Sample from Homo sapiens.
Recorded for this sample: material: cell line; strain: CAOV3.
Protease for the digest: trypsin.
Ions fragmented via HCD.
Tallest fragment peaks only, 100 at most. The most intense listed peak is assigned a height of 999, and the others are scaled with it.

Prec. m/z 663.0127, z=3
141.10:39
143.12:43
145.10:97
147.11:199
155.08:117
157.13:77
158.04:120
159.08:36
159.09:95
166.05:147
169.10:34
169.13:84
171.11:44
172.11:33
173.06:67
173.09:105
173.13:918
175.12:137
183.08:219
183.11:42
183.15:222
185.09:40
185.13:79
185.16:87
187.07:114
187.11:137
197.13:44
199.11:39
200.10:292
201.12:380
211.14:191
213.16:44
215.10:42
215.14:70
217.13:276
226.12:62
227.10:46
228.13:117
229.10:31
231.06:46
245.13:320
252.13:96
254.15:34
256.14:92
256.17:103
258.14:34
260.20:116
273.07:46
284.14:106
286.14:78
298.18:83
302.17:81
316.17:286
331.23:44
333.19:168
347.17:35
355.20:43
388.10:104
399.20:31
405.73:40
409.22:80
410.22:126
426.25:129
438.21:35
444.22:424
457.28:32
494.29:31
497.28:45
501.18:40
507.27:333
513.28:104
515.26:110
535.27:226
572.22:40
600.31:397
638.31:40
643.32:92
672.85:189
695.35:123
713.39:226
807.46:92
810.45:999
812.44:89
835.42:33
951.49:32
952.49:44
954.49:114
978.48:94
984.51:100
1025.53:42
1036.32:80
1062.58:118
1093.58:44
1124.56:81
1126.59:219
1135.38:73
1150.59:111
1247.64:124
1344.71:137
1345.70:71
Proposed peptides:
1. AQPFAQPPGPWPLSSPGPR: 0.99
Modified residues: none; Molecular formula: C93H135N25O24; Monoisotopic mass: 1986.0112 Da; Intensity explained: 38%; Cleavages seen: 13 of 18; Taxon: Homo sapiens; Neutral mass: 1986.016 Da; Residues whose order the peaks leave open: A1-Q2, P3-F4, P10-W11, P16-P18
Ions assigned:
ion	m/z
immonium W	159.09
a2	172.11
y1	175.12
b2-NH3	183.08
b2	200.10
int PPG	252.13
int PLS	298.18
int PFA	316.17
int FAQ	347.17
y8^2	405.73
y4-NH3	409.22
y4	426.25
int PGPW	438.21
b4	444.22
y5	513.28
b5	515.26
int PPGPW	535.27
y6	600.31
b6	643.32
y13^2	672.85
y7	713.39
y8	810.45
y10	1093.58
y11	1150.59
y12	1247.64
y13	1344.71